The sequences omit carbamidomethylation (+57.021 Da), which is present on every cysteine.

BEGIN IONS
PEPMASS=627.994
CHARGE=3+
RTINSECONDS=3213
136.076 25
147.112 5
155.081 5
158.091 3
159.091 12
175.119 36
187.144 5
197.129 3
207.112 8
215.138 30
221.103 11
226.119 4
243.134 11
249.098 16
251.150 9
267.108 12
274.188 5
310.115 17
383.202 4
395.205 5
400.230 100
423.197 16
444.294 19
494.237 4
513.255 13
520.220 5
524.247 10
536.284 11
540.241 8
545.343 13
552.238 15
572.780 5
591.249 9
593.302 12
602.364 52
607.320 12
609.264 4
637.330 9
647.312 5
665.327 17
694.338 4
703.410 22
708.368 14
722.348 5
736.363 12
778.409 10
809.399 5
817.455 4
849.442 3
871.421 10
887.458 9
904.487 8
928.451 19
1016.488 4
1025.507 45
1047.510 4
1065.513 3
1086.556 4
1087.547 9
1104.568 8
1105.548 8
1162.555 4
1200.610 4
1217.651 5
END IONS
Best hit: LEN[Deamidated]GHIIAESNTGTGLVR
Certainty: fairly confident
Other contenders: none close
Backbone bonds with an ion: 13 of 17
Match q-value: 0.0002
Source protein: Laminin G domain-containing protein (DPMN_186673, A0A9D4I9K3)
Position in protein: 255-272
Observed mass: 1880.960 Da
Explained peaks:
| m/z | ion |
|---|---|
| 158.091 | y1-NH3 |
| 175.119 | y1 |
| 215.138 | a2 |
| 243.134 | b2 |
| 251.150 | internal HI |
| 274.188 | y2 |
| 310.115 | internal N[Deamidated]GH |
| 400.230 | y8-H2O(2+) |
| 423.197 | internal N[Deamidated]GHI |
| 444.294 | y4 |
| 524.247 | a5 |
| 545.343 | y5 |
| 552.238 | b5 |
| 602.364 | y6 |
| 637.330 | a6 |
| 647.312 | b6-H2O |
| 665.327 | b6 |
| 703.410 | y7 |
| 778.409 | b7 |
| 817.455 | y8 |
| 849.442 | b8 |
| 887.458 | y9-NH3 |
| 904.487 | y9 |
| 1047.510 | b10-H2O |
| 1065.513 | b10 |
| 1086.556 | y11-H2O |
| 1087.547 | y11-NH3 |
| 1104.568 | y11 |
| 1217.651 | y12 |

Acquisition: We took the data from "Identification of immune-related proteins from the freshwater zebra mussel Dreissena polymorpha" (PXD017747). The origin of the sample is Dreissena polymorpha. Digest: trypsin. The instrument was Q Exactive HF.